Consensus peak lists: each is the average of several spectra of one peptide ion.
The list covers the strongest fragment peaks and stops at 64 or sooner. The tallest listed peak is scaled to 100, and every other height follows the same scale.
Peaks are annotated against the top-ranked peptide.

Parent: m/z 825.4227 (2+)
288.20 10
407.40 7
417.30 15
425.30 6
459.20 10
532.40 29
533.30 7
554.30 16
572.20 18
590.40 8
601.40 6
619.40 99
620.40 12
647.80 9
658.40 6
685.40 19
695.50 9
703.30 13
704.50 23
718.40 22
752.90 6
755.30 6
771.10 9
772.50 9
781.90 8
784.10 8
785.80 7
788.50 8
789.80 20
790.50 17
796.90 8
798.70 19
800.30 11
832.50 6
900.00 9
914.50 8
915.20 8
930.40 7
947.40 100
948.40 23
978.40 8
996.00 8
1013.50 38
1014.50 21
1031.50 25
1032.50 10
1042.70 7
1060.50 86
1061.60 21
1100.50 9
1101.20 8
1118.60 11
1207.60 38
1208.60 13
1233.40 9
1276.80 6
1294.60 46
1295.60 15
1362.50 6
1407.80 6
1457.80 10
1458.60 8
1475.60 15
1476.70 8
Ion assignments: 947.40 = y8, 619.40 = y5, 1060.50 = y9, 1294.60 = y11, 1207.60 = y10, 1013.50 = b9-H2O, 532.40 = y4, 1031.50 = b9, 948.40 = y8 iso1, 704.50 = y12²⁺, 718.40 = y6, 1061.60 = y9 iso1, 685.40 = b6-H2O, 572.20 = b5-H2O, 1475.60 = b13, 417.30 = y3, 1295.60 = y11 iso1, 1208.60 = y10 iso1, 703.30 = b6, 620.40 = y5 iso1, 800.30 = b7-H2O, 1118.60 = b10, 1032.50 = b9 iso1, 288.20 = y2, 1457.80 = b13-H2O, 647.80 = y11²⁺, 1100.50 = b10-H2O, 1233.40 = b11, 695.50 = y12-H2O²⁺, 914.50 = b8-H2O, 1476.70 = b13 iso1, 590.40 = b5, 930.40 = y8-NH3, 533.30 = y4 iso1, 601.40 = y5-H2O, 832.50 = y7, 1362.50 = b12, 425.30 = b4-H2O, 1407.80 = y12
Peptide call: ELLSFLDNVSDELR (confidence 99%)
Modifications: none | Theoretical neutral mass: 1648.8308 Da | Cleavages seen: 12 of 13 | Protein: AP-1 complex subunit gamma-1 (apl4, Q9UU81) | Residues: 412-425

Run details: The origin of the sample is Schizosaccharomyces pombe. The technique used to fragment the peptides was CID. Fragment masses are of low resolution, good to about 0.5 m/z.